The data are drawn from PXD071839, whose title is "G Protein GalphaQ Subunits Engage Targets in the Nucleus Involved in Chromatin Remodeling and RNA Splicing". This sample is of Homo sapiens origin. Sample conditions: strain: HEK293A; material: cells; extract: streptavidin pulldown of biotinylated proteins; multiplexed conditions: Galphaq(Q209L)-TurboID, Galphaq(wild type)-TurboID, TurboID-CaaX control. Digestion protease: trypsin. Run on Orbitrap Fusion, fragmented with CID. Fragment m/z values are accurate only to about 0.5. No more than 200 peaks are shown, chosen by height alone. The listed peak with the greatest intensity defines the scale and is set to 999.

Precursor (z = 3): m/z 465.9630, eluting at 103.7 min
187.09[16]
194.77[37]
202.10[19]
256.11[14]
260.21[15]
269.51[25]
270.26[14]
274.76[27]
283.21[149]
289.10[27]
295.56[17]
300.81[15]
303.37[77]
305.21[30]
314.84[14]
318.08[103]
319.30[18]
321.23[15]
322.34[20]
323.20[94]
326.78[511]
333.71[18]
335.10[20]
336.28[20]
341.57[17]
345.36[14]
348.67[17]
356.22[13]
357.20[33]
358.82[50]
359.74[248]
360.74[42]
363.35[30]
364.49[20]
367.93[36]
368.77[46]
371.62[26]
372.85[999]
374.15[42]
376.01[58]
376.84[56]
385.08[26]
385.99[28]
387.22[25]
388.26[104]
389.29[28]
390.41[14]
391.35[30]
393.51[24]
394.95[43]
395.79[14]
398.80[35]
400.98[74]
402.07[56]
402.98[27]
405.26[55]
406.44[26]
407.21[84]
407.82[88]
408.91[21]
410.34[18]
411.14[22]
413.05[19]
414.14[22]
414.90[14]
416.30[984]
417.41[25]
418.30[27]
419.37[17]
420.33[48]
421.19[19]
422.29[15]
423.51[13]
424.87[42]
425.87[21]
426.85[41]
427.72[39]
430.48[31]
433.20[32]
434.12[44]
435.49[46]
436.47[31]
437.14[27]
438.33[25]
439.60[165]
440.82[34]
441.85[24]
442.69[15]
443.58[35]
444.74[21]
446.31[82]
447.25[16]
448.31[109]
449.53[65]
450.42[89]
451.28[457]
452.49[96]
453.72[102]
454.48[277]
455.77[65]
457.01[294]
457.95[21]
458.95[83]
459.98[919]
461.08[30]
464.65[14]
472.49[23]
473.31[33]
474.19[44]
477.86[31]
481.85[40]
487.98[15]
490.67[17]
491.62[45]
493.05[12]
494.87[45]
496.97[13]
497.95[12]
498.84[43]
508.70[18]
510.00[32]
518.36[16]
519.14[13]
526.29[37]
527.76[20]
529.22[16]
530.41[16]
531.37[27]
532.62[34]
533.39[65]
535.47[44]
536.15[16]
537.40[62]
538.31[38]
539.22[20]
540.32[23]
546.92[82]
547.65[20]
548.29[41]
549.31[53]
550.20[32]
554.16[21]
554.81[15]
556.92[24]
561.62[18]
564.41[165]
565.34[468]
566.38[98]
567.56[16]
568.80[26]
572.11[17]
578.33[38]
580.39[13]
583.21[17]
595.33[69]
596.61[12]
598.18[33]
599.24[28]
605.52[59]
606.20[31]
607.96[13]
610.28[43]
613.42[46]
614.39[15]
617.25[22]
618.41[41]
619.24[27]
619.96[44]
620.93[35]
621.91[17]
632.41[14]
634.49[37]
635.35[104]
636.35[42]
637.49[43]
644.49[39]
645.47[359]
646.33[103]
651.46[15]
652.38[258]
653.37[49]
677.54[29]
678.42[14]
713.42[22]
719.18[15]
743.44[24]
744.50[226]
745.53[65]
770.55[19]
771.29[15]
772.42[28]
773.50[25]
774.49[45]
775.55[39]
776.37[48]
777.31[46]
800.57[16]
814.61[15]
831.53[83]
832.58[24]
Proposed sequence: [TMTpro]-ILNVSNK[TMTpro] 0.95
PTMs: a TMTpro tag on the N-terminus and a TMTpro tag on K7
Formula: C50[13C]14H112N12[15N]4O17
Calculated monoisotopic mass: 1394.8742 Da
Precursor error: -5.1 ppm
Share of listed intensity explained: 47%
Backbone bonds with an ion: 6 of 6
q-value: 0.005
Taxon: Homo sapiens
Neutral mass: 1394.867 Da
Residues the ladder does not order: none
Assignments:
* 283.21 = y2++
* 326.78 = y3++
* 372.85 = b4++
* 407.21 = b5-H2O++
* 416.30 = b5++
* 418.30 = b1+
* 451.28 = y1+
* 459.98 = precursor-H2O+++
* 531.37 = b2+
* 565.34 = y2+
* 566.38 = y2+ 13C
* 635.35 = y3-NH3+
* 636.35 = y3-NH3+ 13C
* 645.47 = b3+
* 646.33 = b3+ 13C
* 652.38 = y3+
* 653.37 = y3+ 13C
* 744.50 = b4+
* 745.53 = b4+ 13C
* 831.53 = b5+
* 832.58 = b5+ 13C